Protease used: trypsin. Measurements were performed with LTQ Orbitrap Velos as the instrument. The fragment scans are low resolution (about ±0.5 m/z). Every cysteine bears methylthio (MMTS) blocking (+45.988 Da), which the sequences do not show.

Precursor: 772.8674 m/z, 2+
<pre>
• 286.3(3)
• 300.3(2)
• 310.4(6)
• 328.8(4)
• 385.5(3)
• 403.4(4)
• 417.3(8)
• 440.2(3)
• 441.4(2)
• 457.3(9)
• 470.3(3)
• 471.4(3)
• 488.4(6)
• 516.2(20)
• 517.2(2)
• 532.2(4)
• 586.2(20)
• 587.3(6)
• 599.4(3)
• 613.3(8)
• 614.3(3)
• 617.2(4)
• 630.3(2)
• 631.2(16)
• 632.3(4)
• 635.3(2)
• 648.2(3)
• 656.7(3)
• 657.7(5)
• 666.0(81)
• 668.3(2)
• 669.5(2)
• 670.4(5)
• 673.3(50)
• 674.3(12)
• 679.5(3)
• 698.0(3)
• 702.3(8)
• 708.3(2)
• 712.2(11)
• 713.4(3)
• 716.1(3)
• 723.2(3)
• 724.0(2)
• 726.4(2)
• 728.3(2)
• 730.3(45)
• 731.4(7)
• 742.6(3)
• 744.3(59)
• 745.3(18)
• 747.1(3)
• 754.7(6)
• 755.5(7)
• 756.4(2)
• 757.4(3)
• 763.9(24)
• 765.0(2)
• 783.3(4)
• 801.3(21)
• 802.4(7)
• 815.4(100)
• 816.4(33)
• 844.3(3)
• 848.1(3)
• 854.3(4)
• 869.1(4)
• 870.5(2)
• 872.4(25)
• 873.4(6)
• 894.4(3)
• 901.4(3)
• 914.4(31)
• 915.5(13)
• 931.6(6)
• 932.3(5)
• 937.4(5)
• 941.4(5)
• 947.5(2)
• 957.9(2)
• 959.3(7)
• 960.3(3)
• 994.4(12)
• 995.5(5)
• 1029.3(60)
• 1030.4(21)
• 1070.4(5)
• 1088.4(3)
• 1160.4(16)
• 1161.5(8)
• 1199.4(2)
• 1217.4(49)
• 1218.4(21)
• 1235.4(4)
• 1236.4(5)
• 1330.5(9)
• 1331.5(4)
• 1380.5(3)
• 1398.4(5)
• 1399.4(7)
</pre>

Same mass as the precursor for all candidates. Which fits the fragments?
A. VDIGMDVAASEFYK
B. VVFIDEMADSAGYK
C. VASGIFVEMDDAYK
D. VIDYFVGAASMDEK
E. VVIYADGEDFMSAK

A - VDIGMDVAASEFYK. Matches (b and y ions) = 23 for A, 5 for B, 6 for C, 3 for D and 5 for E.

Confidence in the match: confident
Fragment matches:
y3: 457.3
y4: 586.2
y5: 673.3
y6: 744.3
y7: 815.4
y8: 914.4
y9: 1029.3
y10: 1160.4
y11: 1217.4
y12: 1330.5
y12++: 666.0
b5: 516.2
b6: 631.2
b7: 730.3
b8: 801.3
b9: 872.4
b10: 959.3
b11: 1088.4
b12: 1235.4
y3-NH3: 440.2
y6-H2O: 726.4
y11-H2O: 1199.4
b7-H2O: 712.2
b8-H2O: 783.3
b9-H2O: 854.3
b10-H2O: 941.4
b11-H2O: 1070.4
b13-H2O: 1380.5
a9: 844.3
precursor-H2O++: 763.9
b5 isotope: 517.2
y4 isotope: 587.3
b6 isotope: 632.3
y5 isotope: 674.3
b7-H2O isotope: 713.4
b7 isotope: 731.4
y6 isotope: 745.3
b8 isotope: 802.4
y7 isotope: 816.4
b9 isotope: 873.4
y8 isotope: 915.5
b10 isotope: 960.3
y9 isotope: 1030.4
y10 isotope: 1161.5
y11 isotope: 1218.4
y12 isotope: 1331.5